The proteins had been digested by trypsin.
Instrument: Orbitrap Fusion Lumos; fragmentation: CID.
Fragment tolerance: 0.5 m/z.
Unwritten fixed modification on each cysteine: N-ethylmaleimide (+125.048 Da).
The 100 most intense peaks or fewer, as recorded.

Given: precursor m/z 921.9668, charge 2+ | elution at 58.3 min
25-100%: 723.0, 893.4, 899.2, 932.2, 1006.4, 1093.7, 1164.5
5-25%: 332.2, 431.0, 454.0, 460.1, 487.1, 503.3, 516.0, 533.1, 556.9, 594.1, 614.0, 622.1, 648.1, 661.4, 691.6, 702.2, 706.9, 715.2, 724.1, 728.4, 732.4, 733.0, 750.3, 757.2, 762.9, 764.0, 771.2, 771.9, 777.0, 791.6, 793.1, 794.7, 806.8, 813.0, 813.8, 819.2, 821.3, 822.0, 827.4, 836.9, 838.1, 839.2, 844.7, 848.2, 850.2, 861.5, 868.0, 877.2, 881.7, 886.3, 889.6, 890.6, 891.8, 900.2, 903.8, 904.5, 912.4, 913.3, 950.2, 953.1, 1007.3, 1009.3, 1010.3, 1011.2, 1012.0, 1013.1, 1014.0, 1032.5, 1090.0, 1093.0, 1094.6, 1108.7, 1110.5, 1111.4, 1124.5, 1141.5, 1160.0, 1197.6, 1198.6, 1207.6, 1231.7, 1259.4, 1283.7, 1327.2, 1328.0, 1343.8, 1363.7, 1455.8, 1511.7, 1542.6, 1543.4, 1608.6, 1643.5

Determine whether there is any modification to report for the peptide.
No, none to report.

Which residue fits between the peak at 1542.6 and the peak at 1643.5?
That is a gap of 100.9, so it matches threonine (T) (residue mass 101.0).

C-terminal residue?
Lysine, i.e. K.

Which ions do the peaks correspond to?
893.4 y8, 1164.5 y11, 723.0 y6, 1006.4 y9, 932.2 b9-H2O, 771.9 y14++, 950.2 b9, 1511.7 b14, 1542.6 y14, 819.2 b8-H2O or y7-NH3, 516.0 b5, 728.4 y13++, 733.0 b7-NH3, 594.1 y5, 1643.5 y15, 750.3 b7, 886.3 y16++, 431.0 y4, 724.1 y6 isotope, 332.2 y3, 1543.4 y14 isotope

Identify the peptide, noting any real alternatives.
AQTSQYASIGIEYVGQK
Confidence: confident, 99%

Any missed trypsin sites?
Zero missed sites.

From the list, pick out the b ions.
b5, b7, b9 and b14.

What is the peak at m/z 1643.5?
m/z 1643.5 is assigned as y15, that is, the last 15 residues (TSQYASIGIEYVGQK), charge 1+.